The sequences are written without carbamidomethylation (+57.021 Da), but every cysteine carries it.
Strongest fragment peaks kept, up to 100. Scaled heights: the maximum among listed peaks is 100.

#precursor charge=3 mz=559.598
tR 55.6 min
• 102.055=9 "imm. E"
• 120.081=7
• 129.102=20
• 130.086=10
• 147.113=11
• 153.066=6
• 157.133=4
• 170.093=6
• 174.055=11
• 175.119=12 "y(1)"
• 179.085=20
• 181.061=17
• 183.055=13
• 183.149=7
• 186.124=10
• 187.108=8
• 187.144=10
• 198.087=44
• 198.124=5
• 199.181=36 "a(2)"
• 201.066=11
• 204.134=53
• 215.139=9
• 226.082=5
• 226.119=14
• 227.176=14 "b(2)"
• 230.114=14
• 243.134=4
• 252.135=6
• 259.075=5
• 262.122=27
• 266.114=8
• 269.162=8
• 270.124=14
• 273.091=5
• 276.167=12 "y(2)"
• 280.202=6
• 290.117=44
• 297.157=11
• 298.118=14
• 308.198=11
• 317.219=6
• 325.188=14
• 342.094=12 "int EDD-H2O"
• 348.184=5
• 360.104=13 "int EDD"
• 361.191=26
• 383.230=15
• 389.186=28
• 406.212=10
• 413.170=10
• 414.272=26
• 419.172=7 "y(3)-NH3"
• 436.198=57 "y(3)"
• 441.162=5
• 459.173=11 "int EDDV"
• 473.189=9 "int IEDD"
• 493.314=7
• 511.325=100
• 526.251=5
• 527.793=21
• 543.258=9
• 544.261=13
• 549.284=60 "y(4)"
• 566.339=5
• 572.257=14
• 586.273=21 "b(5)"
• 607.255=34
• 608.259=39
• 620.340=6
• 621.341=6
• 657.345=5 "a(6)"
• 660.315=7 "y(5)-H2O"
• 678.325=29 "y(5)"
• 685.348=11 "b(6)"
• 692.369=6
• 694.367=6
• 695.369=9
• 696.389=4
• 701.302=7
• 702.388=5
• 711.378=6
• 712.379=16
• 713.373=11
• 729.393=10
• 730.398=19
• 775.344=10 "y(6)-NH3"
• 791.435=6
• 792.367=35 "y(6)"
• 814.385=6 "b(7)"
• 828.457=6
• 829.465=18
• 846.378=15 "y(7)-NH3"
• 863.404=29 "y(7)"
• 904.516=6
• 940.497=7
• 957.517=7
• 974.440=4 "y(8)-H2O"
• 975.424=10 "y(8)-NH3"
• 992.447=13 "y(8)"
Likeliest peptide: IIEDDVEANELCTR
Estimated confidence: 99%
Alternative assignments: none found
Modifications: only the fixed ones
Elemental formula: C68H113N19O28S
Monoisotopic mass: 1675.7723 Da
Explained intensity: 30%
From protein: SLH domain-containing protein (KIW84_022914, A0A9D4YFH8)
Species: Pisum sativum
Precursor neutral mass: 1675.772 Da
Order not shown by the fragments: E3-D5

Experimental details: Sample source (organism): Lathyrus oleraceus. Experimental condition: material: chloroplast membrane fraction; extract: sucrose gradient membrane fraction, in-gel tryptic digest. Protein digestion was performed with trypsin. MS used: Orbitrap Eclipse.